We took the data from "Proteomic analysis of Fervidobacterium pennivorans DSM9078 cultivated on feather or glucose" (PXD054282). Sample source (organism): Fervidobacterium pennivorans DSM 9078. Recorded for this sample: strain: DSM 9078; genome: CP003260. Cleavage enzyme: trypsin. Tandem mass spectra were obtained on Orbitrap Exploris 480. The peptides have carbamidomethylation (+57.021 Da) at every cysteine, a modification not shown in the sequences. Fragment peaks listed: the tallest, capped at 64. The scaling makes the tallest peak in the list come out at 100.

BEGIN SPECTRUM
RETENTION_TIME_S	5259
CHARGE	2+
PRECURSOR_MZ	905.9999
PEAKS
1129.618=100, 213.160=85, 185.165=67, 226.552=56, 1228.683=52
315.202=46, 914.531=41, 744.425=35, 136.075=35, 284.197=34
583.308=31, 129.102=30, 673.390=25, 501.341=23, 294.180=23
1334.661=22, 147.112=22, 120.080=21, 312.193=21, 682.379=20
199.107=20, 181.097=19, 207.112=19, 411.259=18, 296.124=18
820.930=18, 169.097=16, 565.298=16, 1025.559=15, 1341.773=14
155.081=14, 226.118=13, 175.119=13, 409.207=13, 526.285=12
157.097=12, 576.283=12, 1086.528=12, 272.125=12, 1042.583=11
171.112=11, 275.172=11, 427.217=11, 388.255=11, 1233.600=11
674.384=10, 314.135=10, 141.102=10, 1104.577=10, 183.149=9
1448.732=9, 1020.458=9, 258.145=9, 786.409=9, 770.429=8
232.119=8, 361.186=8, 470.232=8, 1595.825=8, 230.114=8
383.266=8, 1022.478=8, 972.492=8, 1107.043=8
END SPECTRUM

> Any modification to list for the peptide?
No.

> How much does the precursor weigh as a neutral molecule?
1809.985 Da, from (m/z − 1.00728) × 2.

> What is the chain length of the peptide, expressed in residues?
Residue count: 18.

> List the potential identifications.
1. GVDPTLVSQGIAGDLLQK [99%]

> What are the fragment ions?
147.112 (y1), 275.172 (y2), 388.255 (y3), 501.341 (y4), 673.390 (y6), 744.425 (y7), 914.531 (y9), 1042.583 (y10), 1129.618 (y11), 1228.683 (y12), 1341.773 (y13), 770.429 (y15++), 157.097 (b2), 272.125 (b3), 470.232 (b5), 583.308 (b6), 682.379 (b7), 258.145 (y2-NH3), 1025.559 (y10-NH3), 565.298 (b6-H2O), 129.102 (a2), 294.180 (int PTL-H2O), 296.124 (int DPT-H2O), 312.193 (int PTL), 314.135 (int DPT), 411.259 (int PTLV), 427.217 (int DPTL)

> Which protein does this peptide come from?
HD superfamily phosphohydrolase (Ferpe_1463, H9UDD9), residues 368 to 385.

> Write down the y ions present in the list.
y1, y2, y3, y4, y6, y7, y9, y10, y11, y12, y13 and y15.

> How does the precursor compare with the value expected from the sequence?
Theoretical m/z = 905.9991, thus error = +0.9 ppm.

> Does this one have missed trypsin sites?
Count: 0.